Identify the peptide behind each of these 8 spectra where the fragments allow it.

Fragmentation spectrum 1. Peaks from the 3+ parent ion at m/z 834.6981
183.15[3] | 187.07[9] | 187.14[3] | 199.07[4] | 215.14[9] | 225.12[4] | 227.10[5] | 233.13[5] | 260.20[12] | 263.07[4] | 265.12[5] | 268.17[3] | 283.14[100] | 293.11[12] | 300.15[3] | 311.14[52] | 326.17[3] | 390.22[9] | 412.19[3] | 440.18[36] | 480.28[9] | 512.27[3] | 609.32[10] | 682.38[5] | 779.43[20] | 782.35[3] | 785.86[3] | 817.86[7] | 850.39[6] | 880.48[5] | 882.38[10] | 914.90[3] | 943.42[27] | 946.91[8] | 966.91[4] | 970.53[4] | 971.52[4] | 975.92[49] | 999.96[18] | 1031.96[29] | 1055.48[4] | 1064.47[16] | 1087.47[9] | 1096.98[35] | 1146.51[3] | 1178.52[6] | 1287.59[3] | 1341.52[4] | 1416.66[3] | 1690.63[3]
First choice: FYELGEEAM[Oxidation]EMFREDEGYIK
Reliability: highly likely
Lower-ranked matches: FYELGEEAMEM[Oxidation]FREDEGYIK - less likely
Calculated monoisotopic mass: 2501.0767 Da
Error: -1.7 ppm
Explained intensity: 57%
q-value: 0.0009
Interpreted peaks, taking the likeliest candidate: int(GE) at 187.07 | y2+ at 260.20 | int(YE-CO) at 265.12 | a2+ at 283.14 | int(YE) at 293.11 | int(ELG) at 300.15 | b2+ at 311.14 | a3+ at 412.19 | b3+ at 440.18 | y4+ at 480.28 | y5+ at 609.32 | y12++ at 782.35 | y13-CH4SO++ at 785.86 | y13++ at 817.86 | y15-CH4SO++ at 914.90 | y15++ at 946.91 | y16-NH3++ at 966.91 | y17-CH4SO++ at 999.96 | y17++ at 1031.96 | y18-H2O++ at 1087.47 | y11+ at 1416.66

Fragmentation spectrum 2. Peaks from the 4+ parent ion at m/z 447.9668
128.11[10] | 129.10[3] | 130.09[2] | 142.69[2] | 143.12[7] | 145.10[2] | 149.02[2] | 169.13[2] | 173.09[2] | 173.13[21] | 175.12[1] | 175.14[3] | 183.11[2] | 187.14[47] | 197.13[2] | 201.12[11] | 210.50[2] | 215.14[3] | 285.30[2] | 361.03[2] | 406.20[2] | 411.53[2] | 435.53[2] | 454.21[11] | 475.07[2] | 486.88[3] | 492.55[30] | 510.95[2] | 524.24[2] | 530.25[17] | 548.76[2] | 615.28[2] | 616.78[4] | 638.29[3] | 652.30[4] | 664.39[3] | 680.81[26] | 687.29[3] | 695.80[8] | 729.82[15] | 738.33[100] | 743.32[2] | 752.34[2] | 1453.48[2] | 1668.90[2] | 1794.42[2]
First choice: no peptide assigned

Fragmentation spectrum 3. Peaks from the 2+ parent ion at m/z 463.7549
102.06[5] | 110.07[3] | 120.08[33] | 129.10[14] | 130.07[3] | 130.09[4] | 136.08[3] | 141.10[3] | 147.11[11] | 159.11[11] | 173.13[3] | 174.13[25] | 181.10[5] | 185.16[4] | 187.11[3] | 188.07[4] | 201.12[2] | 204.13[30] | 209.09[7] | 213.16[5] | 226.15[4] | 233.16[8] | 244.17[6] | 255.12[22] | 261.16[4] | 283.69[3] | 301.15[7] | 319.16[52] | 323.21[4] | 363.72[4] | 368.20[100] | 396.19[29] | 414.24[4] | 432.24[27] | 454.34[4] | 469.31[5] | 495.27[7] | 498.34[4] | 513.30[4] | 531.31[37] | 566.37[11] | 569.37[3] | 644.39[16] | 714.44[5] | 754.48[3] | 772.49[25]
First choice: unknown

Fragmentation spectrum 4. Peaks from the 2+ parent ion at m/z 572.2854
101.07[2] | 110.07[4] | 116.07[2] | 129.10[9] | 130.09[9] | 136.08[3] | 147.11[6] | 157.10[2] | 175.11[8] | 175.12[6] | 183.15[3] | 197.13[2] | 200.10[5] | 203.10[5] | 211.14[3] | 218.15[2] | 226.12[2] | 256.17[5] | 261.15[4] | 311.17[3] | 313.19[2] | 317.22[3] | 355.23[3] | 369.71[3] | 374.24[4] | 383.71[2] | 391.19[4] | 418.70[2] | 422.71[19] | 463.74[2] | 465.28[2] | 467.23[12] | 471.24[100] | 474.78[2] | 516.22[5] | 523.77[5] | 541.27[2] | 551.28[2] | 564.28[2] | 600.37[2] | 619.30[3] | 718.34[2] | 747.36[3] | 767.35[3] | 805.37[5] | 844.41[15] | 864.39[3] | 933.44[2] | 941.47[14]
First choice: no confident match

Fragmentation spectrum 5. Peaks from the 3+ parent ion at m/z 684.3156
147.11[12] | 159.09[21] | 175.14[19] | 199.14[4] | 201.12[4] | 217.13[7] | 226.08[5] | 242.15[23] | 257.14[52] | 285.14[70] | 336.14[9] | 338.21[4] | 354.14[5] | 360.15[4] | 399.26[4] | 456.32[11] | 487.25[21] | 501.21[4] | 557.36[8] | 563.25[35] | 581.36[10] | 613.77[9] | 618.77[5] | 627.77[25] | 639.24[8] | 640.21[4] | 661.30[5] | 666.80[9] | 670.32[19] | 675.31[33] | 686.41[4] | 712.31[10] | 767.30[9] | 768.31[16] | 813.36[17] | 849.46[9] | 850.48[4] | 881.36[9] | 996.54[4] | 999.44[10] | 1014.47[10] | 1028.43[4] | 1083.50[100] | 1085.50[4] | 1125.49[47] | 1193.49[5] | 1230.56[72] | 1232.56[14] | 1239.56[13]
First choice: none found

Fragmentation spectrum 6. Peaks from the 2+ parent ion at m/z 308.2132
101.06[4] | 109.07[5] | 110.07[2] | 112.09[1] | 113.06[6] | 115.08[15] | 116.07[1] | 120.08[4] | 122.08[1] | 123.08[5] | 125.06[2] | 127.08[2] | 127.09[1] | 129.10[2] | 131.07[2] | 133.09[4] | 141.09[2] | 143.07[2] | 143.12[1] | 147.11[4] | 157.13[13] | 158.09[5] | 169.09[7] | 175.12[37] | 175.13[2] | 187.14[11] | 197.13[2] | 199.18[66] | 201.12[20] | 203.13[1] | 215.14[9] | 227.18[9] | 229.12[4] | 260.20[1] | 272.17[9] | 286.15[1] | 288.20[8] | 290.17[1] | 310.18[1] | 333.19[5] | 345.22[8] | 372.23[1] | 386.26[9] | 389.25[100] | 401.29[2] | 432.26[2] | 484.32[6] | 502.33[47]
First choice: none found

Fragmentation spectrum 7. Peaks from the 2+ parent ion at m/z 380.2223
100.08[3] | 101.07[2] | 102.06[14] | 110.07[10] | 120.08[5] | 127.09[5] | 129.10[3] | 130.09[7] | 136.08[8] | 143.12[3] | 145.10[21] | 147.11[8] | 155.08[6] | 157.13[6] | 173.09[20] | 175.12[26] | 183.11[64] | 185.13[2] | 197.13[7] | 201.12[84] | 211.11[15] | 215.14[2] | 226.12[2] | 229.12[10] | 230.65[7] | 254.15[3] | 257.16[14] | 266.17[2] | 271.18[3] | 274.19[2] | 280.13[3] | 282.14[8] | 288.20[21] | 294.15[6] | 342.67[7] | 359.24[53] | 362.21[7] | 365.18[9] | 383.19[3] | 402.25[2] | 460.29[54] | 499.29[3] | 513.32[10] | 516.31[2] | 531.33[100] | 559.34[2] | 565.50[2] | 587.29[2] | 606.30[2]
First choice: EVATAIR
Reliability: highly likely
Calculated monoisotopic mass: 758.4287 Da
Error: +1.8 ppm
Explained intensity: 73%
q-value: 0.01
Interpreted peaks: a1+ at 102.06 | int(AT-CO) at 145.10 | int(AT-H2O) at 155.08 | int(AI-CO) at 157.13 | int(AT) at 173.09 | y1+ at 175.12 | int(AI) at 185.13 | a2+ at 201.12 | b2-H2O+ at 211.11 | b2+ at 229.12 | y4++ at 230.65 | y5-H2O++ at 257.16 | y5++ at 266.17 | y2-NH3+ at 271.18 | b3-H2O+ at 282.14 | y2+ at 288.20 | y3+ at 359.24 | b4-H2O+ at 383.19 | y4+ at 460.29 | y5-H2O+ at 513.32 | y5+ at 531.33

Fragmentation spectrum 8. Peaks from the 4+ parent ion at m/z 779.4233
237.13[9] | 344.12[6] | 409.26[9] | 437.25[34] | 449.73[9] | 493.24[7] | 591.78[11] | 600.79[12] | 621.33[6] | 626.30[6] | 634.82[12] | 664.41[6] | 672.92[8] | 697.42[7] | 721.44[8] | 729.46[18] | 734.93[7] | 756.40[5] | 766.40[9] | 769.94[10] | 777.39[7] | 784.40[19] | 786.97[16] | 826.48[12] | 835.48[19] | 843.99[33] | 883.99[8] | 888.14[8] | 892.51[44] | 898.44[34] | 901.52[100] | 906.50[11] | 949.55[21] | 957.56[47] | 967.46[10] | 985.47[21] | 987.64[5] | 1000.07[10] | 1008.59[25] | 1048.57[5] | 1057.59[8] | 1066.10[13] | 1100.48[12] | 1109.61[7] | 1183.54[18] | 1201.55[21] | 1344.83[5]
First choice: unknown

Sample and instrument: organism=Mus musculus. Digestion enzyme: trypsin. The instrument in this experiment was Q Exactive.